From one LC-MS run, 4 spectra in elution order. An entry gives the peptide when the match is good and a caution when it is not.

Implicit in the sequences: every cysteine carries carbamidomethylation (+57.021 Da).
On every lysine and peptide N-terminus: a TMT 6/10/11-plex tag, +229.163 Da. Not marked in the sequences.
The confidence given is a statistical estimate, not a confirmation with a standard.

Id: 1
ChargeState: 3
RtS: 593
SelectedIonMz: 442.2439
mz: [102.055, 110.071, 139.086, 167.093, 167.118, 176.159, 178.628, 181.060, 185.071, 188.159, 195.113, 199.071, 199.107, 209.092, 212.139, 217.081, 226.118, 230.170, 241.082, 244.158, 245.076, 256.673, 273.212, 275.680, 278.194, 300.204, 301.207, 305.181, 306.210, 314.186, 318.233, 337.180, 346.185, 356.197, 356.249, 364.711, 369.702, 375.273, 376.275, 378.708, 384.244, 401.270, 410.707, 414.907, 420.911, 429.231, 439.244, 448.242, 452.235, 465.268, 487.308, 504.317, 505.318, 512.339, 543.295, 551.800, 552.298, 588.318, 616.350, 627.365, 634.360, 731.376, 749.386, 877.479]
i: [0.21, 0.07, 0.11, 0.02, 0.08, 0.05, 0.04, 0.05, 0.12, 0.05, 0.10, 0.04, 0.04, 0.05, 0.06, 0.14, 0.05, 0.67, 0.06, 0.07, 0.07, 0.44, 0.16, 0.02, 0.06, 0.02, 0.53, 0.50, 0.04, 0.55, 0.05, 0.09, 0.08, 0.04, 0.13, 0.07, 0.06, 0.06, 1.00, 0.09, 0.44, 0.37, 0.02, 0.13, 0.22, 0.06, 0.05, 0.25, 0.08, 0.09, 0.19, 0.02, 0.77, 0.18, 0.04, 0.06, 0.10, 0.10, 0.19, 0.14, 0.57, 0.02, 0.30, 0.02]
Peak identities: nothing assigned
Match: no confident match

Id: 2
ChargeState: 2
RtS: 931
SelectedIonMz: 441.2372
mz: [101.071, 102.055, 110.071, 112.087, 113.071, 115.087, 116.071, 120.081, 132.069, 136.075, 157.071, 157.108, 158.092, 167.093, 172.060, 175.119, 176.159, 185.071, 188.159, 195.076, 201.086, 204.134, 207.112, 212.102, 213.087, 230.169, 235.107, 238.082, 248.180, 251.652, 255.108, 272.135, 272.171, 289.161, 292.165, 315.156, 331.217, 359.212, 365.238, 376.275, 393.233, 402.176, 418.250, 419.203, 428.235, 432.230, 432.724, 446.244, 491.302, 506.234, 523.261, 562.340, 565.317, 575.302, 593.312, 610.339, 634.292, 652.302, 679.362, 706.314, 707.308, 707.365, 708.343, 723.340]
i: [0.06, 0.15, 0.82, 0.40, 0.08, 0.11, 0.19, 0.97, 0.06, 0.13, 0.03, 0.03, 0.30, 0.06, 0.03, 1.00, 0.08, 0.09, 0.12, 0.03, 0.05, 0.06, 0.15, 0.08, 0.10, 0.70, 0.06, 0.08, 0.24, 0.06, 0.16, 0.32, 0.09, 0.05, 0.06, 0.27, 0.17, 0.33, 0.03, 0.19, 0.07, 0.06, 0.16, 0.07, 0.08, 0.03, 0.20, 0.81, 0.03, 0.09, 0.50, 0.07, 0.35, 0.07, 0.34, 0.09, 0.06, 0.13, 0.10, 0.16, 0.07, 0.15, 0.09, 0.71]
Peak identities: nothing assigned
Match: no confident match

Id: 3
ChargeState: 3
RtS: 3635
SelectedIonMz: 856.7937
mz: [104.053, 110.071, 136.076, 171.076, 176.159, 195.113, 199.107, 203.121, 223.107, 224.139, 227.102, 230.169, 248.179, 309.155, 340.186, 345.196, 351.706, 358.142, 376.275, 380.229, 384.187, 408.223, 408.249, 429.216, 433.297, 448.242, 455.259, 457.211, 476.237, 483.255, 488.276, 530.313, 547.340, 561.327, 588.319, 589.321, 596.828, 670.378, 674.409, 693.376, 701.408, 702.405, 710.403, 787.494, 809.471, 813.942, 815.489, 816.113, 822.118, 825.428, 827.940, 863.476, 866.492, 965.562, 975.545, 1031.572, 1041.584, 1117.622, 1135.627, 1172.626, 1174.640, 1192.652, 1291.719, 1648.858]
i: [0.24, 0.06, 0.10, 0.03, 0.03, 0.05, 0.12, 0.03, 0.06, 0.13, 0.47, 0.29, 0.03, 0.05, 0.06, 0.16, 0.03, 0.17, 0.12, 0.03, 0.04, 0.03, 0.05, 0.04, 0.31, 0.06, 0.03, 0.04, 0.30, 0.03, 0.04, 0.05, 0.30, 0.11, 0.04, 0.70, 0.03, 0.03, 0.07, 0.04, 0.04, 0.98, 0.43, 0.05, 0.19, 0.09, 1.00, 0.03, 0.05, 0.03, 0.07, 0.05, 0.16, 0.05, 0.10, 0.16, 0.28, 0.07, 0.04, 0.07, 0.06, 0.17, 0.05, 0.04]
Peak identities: nothing assigned
Match: none found

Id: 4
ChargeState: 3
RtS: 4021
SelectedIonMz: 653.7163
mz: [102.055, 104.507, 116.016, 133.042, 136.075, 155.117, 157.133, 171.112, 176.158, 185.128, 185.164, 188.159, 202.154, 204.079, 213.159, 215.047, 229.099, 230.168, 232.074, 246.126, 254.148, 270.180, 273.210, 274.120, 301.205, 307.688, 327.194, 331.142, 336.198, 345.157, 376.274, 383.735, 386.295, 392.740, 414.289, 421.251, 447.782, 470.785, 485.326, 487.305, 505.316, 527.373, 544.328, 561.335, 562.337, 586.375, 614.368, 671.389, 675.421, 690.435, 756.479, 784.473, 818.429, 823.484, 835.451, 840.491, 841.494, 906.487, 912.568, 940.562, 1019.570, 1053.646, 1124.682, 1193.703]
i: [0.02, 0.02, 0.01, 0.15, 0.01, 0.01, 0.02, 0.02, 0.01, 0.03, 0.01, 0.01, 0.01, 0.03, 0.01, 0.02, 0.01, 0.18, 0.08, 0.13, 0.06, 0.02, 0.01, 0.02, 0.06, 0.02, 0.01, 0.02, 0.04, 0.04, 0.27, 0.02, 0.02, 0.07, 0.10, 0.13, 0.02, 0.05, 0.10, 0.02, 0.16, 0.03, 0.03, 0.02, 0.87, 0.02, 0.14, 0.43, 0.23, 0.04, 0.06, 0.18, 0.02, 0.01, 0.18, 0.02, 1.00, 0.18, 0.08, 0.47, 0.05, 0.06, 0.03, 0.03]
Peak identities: 376.274 [y1], 614.368 [b4], 671.389 [b5], 841.494 [b7], 940.562 [b8], 1053.646 [b9], 823.484 [b7-H2O], 586.375 [a4], 912.568 [a8], 270.180 [internal LGV], 230.168 [cleaved tag]
Match: GVDLGVAVILQSSDK
Certainty: 0.65
Other possibilities: -

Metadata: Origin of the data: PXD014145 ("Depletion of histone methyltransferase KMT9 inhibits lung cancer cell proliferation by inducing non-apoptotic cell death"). The analysed material came from Homo sapiens. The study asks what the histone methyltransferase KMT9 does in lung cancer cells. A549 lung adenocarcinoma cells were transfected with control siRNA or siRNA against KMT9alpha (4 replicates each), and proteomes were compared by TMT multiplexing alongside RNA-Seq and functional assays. Conditions of this sample: strain: A549; material: cells; time: 3 days after transfection; medium: DMEM with 10% fetal calf serum; mixed conditions: siControl and siKMT9alpha knock-down, 4 replicates each. Digestion was done with trypsin. Precursors were fragmented using HCD; instrument: Q Exactive.